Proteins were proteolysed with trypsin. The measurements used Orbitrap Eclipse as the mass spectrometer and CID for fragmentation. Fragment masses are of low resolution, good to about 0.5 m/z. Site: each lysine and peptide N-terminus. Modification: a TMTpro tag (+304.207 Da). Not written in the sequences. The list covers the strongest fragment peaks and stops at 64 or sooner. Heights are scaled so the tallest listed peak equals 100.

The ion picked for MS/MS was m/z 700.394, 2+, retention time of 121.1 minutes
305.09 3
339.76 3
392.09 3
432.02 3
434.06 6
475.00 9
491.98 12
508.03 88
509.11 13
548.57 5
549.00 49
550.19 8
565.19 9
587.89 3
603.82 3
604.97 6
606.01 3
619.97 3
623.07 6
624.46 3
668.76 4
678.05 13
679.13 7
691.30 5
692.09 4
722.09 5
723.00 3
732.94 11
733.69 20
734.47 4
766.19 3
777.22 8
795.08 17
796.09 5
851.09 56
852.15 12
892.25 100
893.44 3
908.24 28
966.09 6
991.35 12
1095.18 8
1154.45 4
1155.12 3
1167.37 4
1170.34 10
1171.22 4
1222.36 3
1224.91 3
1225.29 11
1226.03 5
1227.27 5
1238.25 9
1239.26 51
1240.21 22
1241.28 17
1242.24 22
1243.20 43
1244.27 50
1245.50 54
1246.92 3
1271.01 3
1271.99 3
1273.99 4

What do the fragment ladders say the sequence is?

Precursor neutral mass is 1398.773 Da (m/z 700.394, charge state 2+).

y series | from C-terminus | start H2O + H+ (19.018):
y ion 508.03: +489.01 = a gap, perhaps G + K(+304.21)
y ion 623.07: +115.04 = D
y ion 722.09: +99.02 = V
Going from the last y ion to the whole peptide (MH+): 677.69 = a stretch that the mass alone does not identify

b ions: N-terminus first, starting mass one proton (1.007):
b2 565.19: +564.18 = a gap, perhaps E + M, or F + L/I, or L/I + M(+15.99), or P + Y, after taking off the terminal +304.21
b3 678.05: +112.86 = L/I
b4 777.22: +99.17 = V
b5 892.25: +115.03 = D
b6 991.35: +99.10 = V
b7 1154.45: +163.10 = Y
b8 1225.29: +70.84 = A
The gap from the last b ion to the whole peptide (MH+, less water) is 156.48, which corresponds to R

Sequence with mass gaps: [564.18 Da]LVDVYAR. L is written for L/I.

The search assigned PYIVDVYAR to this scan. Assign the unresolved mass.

The gap of 564.18 is [+304.2071]-PY, calculated 564.323.
Whole peptide: calculated 1398.783 Da, measured 1398.773.

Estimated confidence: 95%
Peak labels: y3-NH3+ = 392.09, y4+ = 508.03, y4+ M+1 = 509.11, b2+ = 565.19, y5-H2O+ = 604.97, y5+ = 623.07, b3+ = 678.05, b3+ M+1 = 679.13, precursor-H2O++ = 691.30, y6+ = 722.09, b4+ = 777.22, b5+ = 892.25, b5+ M+1 = 893.44, b6+ = 991.35, b7+ = 1154.45, b8+ = 1225.29